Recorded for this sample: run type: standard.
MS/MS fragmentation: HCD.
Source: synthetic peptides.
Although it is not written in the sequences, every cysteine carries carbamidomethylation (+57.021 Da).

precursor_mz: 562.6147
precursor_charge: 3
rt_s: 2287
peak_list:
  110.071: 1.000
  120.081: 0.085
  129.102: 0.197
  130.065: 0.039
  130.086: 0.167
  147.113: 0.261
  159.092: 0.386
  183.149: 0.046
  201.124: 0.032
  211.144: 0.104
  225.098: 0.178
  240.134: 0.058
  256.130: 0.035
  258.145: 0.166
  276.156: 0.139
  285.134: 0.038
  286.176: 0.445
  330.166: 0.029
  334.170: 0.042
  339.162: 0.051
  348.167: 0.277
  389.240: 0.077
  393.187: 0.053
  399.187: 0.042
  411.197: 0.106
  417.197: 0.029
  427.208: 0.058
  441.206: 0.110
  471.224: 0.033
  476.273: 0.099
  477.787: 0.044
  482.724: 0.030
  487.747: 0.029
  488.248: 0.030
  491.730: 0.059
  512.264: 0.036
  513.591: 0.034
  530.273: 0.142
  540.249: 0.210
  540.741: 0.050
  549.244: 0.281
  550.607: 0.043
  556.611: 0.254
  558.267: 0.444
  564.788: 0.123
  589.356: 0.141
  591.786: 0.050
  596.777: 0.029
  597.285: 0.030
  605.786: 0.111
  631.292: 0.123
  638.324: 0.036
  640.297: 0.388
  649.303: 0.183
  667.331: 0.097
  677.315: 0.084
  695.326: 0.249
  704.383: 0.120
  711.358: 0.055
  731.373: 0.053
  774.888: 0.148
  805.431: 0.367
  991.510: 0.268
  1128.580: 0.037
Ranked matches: {"HSSVFHWTDLSLEK": "confident, 99%"}
Modified residues: none | Chemical formula: C77H112N20O23 | Theoretical neutral mass: 1684.8209 Da | Share of listed intensity explained: 87% | Precursor neutral mass: 1684.822 Da | Order not shown by the fragments: S3-V4
Annotation: 110.071 (imm H), 120.081 (imm F), 129.102 (y1-H2O), 130.086 (y1-NH3), 147.113 (y1), 159.092 (imm W), 201.124 (internal LS), 225.098 (b2), 258.145 (y2-H2O), 276.156 (y2), 285.134 (internal FH), 286.176 (y5-H2O^2+), 330.166 (internal TDL), 339.162 (b6-H2O^2+), 348.167 (b6^2+), 389.240 (y3), 393.187 (b4-H2O), 411.197 (b4), 417.197 (internal TDLS), 441.206 (b7^2+), 476.273 (y4), 482.724 (b8-H2O^2+), 487.747 (y8-NH3^2+), 488.248 (y8-NH3^2+ iso1), 491.730 (b8^2+), 530.273 (a5), 549.244 (b9^2+), 556.611 (precursor-H2O^3+), 558.267 (b5), 564.788 (y9^2+), 589.356 (y5), 596.777 (b10-H2O^2+), 605.786 (b10^2+), 638.324 (y10^2+), 640.297 (b11-H2O^2+), 649.303 (b11^2+), 667.331 (a6), 677.315 (b6-H2O), 695.326 (b6), 704.383 (y6), 731.373 (y12^2+), 774.888 (y13^2+), 805.431 (y7), 991.510 (y8)